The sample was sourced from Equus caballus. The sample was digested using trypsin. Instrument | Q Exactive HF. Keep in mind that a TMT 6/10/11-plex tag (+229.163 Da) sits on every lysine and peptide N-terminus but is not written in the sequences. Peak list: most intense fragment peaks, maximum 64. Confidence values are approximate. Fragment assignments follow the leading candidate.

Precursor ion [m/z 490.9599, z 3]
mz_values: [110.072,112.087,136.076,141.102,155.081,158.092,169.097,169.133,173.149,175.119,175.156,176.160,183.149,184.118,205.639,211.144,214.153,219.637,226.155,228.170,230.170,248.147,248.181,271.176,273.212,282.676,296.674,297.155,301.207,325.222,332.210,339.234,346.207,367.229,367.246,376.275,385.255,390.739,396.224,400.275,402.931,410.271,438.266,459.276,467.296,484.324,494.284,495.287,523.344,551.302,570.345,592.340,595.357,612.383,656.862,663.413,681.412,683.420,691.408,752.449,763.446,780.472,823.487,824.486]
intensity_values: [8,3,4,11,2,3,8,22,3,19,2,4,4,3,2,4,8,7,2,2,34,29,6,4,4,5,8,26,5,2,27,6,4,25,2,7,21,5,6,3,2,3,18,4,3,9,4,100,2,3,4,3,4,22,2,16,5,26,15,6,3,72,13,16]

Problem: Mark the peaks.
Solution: 110.072: H immonium, 112.087: R-17 immonium, 141.102: int. PA-28, 155.081: int. GP, 158.092: y1-17, 169.097: int. PA, 175.119: y1, 183.149: int. PL-28, 184.118: b1^2, 211.144: int. PL, 219.637: b2^2, 230.170: tag ion, 248.147: b3^2, 271.176: y2-17, 296.674: b4^2, 297.155: int. PAQ, 339.234: a1, 346.207: b5^2, 367.229: b1, 367.246: y3-18, 385.255: y3, 390.739: y7^2, 396.224: int. VPAQ, 410.271: a2, 438.266: b2, 467.296: a3, 484.324: y4, 494.284: b8^2, 495.287: b3, 592.340: b4, 595.357: y5-17, 612.383: y5, 663.413: a5, 683.420: y6, 691.408: b5, 763.446: y7-17, 780.472: y7

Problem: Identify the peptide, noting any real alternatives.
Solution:
  HAGPVPAQVPLR (confidence 99%)

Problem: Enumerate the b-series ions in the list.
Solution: b1, b2, b3, b4, b5 and b8.